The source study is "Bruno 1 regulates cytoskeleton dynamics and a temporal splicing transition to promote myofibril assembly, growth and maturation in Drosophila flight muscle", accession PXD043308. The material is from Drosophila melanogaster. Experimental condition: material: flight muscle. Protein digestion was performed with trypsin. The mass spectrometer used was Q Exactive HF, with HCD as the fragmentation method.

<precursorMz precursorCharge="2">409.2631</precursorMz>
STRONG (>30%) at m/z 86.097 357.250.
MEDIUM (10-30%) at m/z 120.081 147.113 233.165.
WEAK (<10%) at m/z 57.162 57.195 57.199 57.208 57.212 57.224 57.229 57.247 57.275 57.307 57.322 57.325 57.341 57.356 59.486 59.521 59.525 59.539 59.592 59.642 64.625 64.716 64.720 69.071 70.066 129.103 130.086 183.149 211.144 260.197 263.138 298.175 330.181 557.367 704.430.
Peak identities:
imm(P): 70.066
imm(L/I): 86.097
imm(F): 120.081
y1-H2O: 129.103
y1-NH3: 130.086
y1: 147.113
int. LP-CO: 183.149
int. LP: 211.144
a2: 233.165
y2: 260.197
int. SLP: 298.175
b3-H2O: 330.181
y3: 357.250
y5: 557.367
y6: 704.430
Sequences that fit: {"IFSLPIK": 0.99}
Chemical formula: C41H68N8O9
Calculated mass: 816.5109 Da
Precursor mass error: +0.9 ppm
Share of listed intensity explained: 81%
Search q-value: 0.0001
Measured neutral mass: 816.512 Da
Residues whose order the peaks leave open: S3-L4